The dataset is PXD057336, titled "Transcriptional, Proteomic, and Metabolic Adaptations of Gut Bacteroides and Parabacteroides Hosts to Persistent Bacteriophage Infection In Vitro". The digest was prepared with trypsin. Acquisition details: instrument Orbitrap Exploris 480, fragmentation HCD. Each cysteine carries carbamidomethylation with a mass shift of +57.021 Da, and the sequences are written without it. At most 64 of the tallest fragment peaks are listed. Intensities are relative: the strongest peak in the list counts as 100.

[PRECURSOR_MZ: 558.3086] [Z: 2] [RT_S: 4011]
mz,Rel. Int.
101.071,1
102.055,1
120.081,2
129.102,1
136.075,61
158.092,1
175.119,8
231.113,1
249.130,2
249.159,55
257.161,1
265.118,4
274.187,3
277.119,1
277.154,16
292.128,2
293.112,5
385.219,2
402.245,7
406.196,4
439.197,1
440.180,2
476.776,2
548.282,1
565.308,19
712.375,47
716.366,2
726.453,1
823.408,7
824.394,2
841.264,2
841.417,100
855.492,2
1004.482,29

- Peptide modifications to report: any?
  No, nothing to report.

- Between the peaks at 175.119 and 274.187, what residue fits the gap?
  The interval measures 99.068 and matches valine (V), residue mass 99.068.

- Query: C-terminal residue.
  The residue is arginine (R).

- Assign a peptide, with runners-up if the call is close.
  YPEEIIPVR (0.99)

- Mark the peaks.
  102.055 → immonium E
136.075 → immonium Y
158.092 → y1-NH3
175.119 → y1
257.161 → y2-NH3
274.187 → y2
476.776 → y8++
726.453 → y6
855.492 → y7

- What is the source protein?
  DUF3805 domain-containing protein (DWX27_18700, A0AAQ0LK92, Bacteroides intestinalis), residues 139 to 147; the same sequence is also encoded elsewhere (other genes: 2).